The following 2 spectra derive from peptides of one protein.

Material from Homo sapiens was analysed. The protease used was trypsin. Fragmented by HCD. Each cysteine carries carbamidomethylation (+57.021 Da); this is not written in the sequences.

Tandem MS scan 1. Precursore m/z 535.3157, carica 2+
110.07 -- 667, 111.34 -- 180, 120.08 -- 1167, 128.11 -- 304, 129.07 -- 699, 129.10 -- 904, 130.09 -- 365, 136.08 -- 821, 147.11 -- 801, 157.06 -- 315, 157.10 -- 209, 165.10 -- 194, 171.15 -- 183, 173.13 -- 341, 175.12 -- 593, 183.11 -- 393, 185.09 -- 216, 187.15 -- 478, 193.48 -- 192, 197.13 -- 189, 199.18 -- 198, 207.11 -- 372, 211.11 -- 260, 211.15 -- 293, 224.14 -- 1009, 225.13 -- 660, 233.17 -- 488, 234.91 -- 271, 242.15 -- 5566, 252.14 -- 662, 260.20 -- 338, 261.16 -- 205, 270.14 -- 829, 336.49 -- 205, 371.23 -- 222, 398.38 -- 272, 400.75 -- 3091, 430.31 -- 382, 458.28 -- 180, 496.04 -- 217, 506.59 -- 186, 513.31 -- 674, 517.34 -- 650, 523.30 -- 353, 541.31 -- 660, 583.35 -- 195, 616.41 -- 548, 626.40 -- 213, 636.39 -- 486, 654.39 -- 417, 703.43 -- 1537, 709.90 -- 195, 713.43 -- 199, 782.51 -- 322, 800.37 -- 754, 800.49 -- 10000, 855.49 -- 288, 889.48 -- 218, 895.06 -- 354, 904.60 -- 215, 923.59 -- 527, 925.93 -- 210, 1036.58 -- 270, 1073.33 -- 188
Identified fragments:
y1+ +K	147.11
y2+ +L	260.20
y4+ +GL	430.31
y6+ +VS	616.41
y7+ +S	703.43
y8+ +P	800.49
y8++	400.75
b1+ +[+42.0106]-N	157.06
b2+ +L	270.14
y1-H2O+	129.10
y1-NH3+	130.09
b2-H2O+	252.14
a1+	129.07
a2+	242.15
internal PS-CO	157.10
internal PS	185.09
internal LP	211.15
Sequence: [+42.0106]-NLPSVSGLLK (prob. 0.99)

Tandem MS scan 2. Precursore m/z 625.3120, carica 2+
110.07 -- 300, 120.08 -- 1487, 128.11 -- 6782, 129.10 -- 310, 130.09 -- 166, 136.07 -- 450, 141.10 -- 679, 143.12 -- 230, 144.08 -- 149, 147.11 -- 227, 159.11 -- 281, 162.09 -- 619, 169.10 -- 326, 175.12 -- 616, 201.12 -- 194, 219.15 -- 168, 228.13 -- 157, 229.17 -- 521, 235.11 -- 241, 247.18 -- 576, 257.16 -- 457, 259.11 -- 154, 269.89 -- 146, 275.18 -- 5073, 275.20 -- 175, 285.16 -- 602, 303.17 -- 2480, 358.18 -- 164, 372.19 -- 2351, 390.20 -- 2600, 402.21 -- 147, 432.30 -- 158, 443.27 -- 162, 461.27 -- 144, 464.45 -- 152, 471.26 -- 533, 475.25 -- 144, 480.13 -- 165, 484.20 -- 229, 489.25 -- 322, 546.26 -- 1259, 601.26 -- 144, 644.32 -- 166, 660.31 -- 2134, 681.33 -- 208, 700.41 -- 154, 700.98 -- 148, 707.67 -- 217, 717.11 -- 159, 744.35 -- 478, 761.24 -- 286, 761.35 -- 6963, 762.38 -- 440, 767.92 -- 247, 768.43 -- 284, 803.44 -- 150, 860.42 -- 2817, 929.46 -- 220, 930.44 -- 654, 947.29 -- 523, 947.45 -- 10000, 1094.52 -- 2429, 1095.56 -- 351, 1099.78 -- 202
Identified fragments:
y1+ +R	175.12
y5+	546.26
y6+ +N	660.31
y7+ +T	761.35
y8+ +V	860.42
y9+ +S	947.45
y10+ +F	1094.52
b2+ +[+42.0106]-IF	303.17
b3+ +S	390.20
b2-H2O+	285.16
b3-H2O+	372.19
b4-H2O+	471.26
b7-NH3+	744.35
a1+	128.11
a2+	275.18
internal VT	201.12
internal FS	235.11
imm F	120.08
Sequence: [+42.0106]-IFSVTNGGQER (prob. 0.99)

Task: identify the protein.
Amine oxidase [flavin-containing] A (MAOA, P21397).

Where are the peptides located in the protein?
IFSVTNGGQER (207-217), NLPSVSGLLK (494-503).

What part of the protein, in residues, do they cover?
The sequence coverage is 21 of 527 residues, equal to 4%.